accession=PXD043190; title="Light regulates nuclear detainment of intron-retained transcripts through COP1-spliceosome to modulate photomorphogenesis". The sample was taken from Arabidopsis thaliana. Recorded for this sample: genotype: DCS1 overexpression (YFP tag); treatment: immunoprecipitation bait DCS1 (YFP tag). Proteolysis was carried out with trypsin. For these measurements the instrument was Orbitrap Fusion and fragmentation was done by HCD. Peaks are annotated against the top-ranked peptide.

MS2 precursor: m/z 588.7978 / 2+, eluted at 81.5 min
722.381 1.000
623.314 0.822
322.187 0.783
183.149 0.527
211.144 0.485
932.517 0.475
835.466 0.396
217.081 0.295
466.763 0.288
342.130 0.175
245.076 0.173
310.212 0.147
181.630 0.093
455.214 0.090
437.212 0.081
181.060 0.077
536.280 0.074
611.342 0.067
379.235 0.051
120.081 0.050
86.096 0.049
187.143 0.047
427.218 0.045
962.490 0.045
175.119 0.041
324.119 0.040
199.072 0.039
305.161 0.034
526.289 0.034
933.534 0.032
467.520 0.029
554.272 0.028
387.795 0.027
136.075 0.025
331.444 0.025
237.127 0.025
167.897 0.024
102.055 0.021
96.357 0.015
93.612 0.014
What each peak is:
175.12  y1
322.19  y2
437.21  y3
536.28  y4
623.31  y5
722.38  y6
835.47  y7
932.52  y8
466.76  y8++
245.08  b2
342.13  b3
455.21  b4
305.16  y2-NH3
324.12  b3-H2O
217.08  a2
427.22  a4
183.15  internal PL-CO
211.14  internal PL
310.21  internal PLV
611.34  internal PLVSVD
86.10  immonium L/I
102.06  immonium E
120.08  immonium F
Rank 1: DEPLVSVDFR (0.99)
Error: -1.0 ppm; Bonds covered: 8 of 9